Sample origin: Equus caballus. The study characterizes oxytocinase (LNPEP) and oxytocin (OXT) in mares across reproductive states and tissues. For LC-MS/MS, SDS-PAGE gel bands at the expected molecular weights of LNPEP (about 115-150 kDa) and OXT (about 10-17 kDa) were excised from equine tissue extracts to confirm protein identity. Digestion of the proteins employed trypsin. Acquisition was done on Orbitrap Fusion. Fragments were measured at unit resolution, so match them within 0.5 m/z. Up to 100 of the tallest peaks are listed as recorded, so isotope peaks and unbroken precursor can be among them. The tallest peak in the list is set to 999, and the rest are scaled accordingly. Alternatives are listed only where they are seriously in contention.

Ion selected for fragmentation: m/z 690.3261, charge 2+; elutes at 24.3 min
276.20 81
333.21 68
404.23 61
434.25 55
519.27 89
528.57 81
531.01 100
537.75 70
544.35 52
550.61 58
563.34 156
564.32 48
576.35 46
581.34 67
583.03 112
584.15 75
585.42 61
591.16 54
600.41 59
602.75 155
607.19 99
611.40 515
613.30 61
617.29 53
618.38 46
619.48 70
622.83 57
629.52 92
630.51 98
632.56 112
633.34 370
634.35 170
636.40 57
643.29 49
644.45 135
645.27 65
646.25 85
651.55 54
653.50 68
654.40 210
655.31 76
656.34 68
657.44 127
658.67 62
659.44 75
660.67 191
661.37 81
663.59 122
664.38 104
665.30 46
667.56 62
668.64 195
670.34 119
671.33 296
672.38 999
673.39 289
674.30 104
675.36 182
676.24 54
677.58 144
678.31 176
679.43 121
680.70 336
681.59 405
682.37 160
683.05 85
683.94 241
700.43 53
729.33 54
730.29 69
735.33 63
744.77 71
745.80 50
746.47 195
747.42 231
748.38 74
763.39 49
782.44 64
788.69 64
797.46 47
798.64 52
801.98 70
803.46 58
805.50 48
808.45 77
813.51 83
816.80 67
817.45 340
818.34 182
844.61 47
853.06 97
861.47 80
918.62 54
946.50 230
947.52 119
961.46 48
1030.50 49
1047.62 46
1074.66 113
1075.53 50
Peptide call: SAFQEALNS(fo)AGEK
How sure: 90%
Other possibilities: none in contention
Modified residues: formylation on S9 | Share of listed intensity explained: 31% | Cleavages seen: 10 of 12 | Source protein: Thioredoxin (TXN, O97508) | Protein positions: 9-21 | Protein's organism: Equus caballus | Observed mass: 1378.638 Da | Residues whose order the peaks leave open: S1-A2, E12-K13
Peak labels: y11²⁺ at 611.40 | prec-H2O²⁺ at 681.59 | y6 at 633.34 | y8 at 817.45 | b7 at 747.42 | y9 at 946.50 | y7 at 746.47 | y8 13C at 818.34 | b5 at 563.34 | y9 13C at 947.52 | y10 at 1074.66 | y5 at 519.27 | y2 at 276.20 | b8 at 861.47 | b7 13C at 748.38 | b7-NH3 at 730.29 | y3 at 333.21 | y4 at 404.23 | b4 at 434.25 | b6-NH3 at 617.29 | y10 13C at 1075.53 | b10-NH3 at 1030.50 | b5 13C at 564.32 | b10 at 1047.62